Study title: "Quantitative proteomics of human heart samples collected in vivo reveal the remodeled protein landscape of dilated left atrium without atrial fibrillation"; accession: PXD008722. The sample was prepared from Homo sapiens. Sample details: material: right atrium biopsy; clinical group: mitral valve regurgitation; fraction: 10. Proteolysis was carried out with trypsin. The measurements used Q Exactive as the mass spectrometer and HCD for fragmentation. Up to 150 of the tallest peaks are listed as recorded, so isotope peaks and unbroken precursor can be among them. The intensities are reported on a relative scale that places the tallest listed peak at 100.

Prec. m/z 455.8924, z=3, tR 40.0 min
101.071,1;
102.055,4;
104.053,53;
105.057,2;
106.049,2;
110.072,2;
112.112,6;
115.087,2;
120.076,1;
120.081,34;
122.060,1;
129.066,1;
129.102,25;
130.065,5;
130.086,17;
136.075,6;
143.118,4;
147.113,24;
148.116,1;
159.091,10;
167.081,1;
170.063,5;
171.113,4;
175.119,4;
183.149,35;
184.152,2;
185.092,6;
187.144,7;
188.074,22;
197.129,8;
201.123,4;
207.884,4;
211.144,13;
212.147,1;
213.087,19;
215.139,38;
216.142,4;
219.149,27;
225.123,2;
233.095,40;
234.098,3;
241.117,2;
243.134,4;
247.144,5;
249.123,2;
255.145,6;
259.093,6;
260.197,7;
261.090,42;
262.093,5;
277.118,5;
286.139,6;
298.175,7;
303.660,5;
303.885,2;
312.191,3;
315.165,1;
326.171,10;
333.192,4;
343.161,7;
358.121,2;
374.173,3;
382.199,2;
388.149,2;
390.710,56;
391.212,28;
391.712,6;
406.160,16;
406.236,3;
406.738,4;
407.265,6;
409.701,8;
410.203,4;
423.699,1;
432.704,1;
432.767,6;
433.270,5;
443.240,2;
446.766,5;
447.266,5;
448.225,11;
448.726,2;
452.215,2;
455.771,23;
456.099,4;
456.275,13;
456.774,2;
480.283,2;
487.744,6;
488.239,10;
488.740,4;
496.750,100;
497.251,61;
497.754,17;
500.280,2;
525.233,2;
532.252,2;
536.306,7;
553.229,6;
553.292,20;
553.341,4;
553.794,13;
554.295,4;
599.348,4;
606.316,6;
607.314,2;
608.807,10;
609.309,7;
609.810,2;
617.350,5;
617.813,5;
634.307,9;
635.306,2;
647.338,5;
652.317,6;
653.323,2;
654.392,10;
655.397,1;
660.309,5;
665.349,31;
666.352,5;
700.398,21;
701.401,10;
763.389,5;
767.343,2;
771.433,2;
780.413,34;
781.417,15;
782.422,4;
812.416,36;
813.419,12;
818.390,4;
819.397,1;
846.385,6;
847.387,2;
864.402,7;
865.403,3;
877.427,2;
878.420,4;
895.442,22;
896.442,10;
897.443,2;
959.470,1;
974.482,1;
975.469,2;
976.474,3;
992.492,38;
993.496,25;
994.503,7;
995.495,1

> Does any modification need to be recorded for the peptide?
The answer is no.

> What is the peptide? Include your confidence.
MELPDYRQWK (prob. 0.99)

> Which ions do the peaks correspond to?
496.750 is y7^2, 497.251 is y7^2 13C, 390.710 is y5^2, 104.053 is imm. M, 261.090 is b2, 233.095 is a2, 215.139 is internal EL-28, 992.492 is y7, 183.149 is internal LP-28, 780.413 is y5, 391.212 is y5^2 13C, 129.102 is y1-18, 993.496 is y7 13C, 147.113 is y1, 895.442 is y6, 553.292 is y8^2, 213.087 is internal PD, 130.086 is y1-17, 497.754 is y7^2 13C2, 781.417 is y5 13C, 211.144 is internal LP, 553.794 is y8^2 13C, 448.225 is y6^2, 488.239 is y7-17^2, 159.091 is imm. W, 896.442 is y6 13C, 326.171 is internal LPD, 608.807 is y9-18^2, 634.307 is internal YRQW, 994.503 is y7 13C2, 609.309 is y9-18^2 13C, 136.075 is imm. Y, 846.385 is internal PDYRQW, 487.744 is y7-18^2, 185.092 is internal PD-28, 391.712 is y5^2 13C2, 660.309 is internal PDYRQ, 617.813 is y9^2, 262.093 is b2 13C, 763.389 is y5-17, 617.350 is y4, 554.295 is y8^2 13C2, 333.192 is y2, 488.740 is y7-17^2 13C, 102.055 is imm. E, 216.142 is internal EL-28 13C, 878.420 is y6-17, 782.422 is y5 13C2, 243.134 is internal EL, 234.098 is a2 13C, 374.173 is b3, 847.387 is internal PDYRQW 13C, 448.726 is y6^2 13C, 184.152 is internal LP-28 13C, 975.469 is y7-17, 225.123 is internal EL-18, 877.427 is y6-18, 105.057 is imm. M 13C, 443.240 is y3-18, 382.199 is y5-17^2, 609.810 is y9-18^2 13C2, 897.443 is y6 13C2, 635.306 is internal YRQW 13C, 532.252 is internal PDYR, 148.116 is y1 13C, 101.071 is imm. Q, 212.147 is internal LP 13C, 974.482 is y7-18

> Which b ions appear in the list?
b2 and b3.

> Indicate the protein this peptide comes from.
NADH dehydrogenase [ubiquinone] 1 beta subcomplex subunit 3 (NDUFB3, O43676), residues 14 to 23.

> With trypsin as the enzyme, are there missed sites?
1 left uncut: after R7.

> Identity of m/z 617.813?
The ion y9^2 accounts for m/z 617.813: the last 9 residues (ELPDYRQWK), charge 2+.